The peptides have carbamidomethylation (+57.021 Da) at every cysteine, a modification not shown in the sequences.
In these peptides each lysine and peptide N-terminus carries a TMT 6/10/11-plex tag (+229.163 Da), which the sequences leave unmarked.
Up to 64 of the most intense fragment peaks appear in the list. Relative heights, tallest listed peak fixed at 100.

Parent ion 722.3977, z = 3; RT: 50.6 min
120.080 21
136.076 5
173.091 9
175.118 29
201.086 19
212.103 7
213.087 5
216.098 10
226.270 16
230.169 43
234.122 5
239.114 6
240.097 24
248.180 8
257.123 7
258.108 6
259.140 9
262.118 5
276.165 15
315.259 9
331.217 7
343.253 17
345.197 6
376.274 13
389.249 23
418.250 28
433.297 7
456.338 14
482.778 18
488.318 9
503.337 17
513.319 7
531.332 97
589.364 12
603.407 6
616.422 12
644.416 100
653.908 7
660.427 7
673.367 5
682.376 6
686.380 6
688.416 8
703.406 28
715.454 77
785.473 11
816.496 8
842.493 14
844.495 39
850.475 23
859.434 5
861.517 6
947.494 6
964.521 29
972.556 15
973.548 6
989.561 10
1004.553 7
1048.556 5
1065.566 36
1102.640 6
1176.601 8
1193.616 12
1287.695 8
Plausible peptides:
1) TSLIAEQQTNFNTVLTR | very high
Formula: C91[13C]4H158N25[15N]O31; Theoretical neutral mass: 2164.1691 Da; Error: +1.0 ppm; Bond coverage: 16 of 16; From protein: RB1-inducible coiled-coil protein 1 (RB1CC1, Q8TDY2); Organism: Homo sapiens; Residues the ladder does not order: none
Fragment assignments:
644.416	b4
531.332	b3
715.454	b5
230.169	intact tag
844.495	b6
1065.566	y9
964.521	y8
175.118	y1
703.406	y6
418.250	b2
240.097	int(EQ-H2O)
389.249	y3
850.475	y7
120.080	imm F
201.086	int(AE)
503.337	a3
276.165	y2
972.556	b7
616.422	a4
1193.616	y10
589.364	y5
216.098	int(TN)
173.091	int(AE-CO)
259.140	y2-NH3
488.318	y4
816.496	a6
1176.601	y10-NH3
513.319	b3-H2O
257.123	int(QQ)
331.217	b1
258.108	int(EQ)
947.494	y8-NH3
686.380	y6-NH3
262.118	int(NF)
234.122	int(NF-CO)

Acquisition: The sample was taken from Homo sapiens. Sample details: strain: SaOS-2; material: osteosarcoma cells; tmt mix: MST4 overexpression and empty vector control, three replicates each. Peptides were produced with trypsin as the protease. Setup: Orbitrap Fusion, HCD.